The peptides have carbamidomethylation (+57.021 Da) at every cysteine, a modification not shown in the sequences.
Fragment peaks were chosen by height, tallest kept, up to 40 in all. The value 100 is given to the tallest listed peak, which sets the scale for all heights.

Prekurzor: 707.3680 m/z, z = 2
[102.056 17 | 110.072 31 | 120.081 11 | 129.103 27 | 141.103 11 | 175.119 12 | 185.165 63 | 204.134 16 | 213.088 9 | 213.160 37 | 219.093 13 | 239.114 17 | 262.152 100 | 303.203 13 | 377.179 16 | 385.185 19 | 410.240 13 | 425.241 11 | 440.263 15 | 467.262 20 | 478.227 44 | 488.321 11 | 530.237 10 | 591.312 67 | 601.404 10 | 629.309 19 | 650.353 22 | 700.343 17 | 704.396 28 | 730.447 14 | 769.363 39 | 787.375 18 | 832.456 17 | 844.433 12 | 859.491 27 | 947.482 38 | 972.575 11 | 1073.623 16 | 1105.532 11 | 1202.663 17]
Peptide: [-17.0265]-QIK[+114.0429]DQILTDSR (0.99)
Mods: cyclisation to pyroglutamate on the N-terminus and a diglycine remnant of ubiquitin on K3
Theoretical neutral mass: 1412.7260 Da
Precursor mass error: -3.2 ppm
Share of listed intensity explained: 37%
Bonds covered: 8 of 10
Protein's organism: Homo sapiens
Precursor neutral mass: 1412.721 Da
Stretches of unproven order: Q1-K3
Explained peaks: y1+ +R 175.119, y2+ +S 262.152, y3+ +D 377.179, y4+ +T 478.227, y5+ +L 591.312, y6+ +I 704.396, y7+ +Q 832.456, y8+ +D 947.482, b3+ +[-17.0265]-QIK[+114.0429] 467.262
Probably co-isolated: HTFSGVASVESSSGEAFHVGK (3+), giving y2+ 204.134, b2+ 239.114, y3+ 303.203, y4+ 440.263, b5+ 530.237, b6+ 629.309, b7+ 700.343, b8+ 787.375, y8+ 844.433, y11+ 1105.532

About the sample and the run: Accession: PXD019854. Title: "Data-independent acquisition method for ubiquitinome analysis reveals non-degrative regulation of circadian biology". The biological material was derived from Homo sapiens. The study develops a data-independent acquisition workflow for antibody-enriched diGly (ubiquitin remnant) peptides and applies it to TNF signaling and the circadian ubiquitinome in human cell lines. Sample details: strain: U2OS; material: cells; treatment: MG132 (proteasome inhibitor); dose: 10 µM; time: 4 h; medium: DMEM with 10% fetal bovine serum; extract: diGly (K-ε-GG) antibody enrichment; fraction: pool P2. Protease for the digest: trypsin. Spectra were recorded on Q Exactive using HCD fragmentation.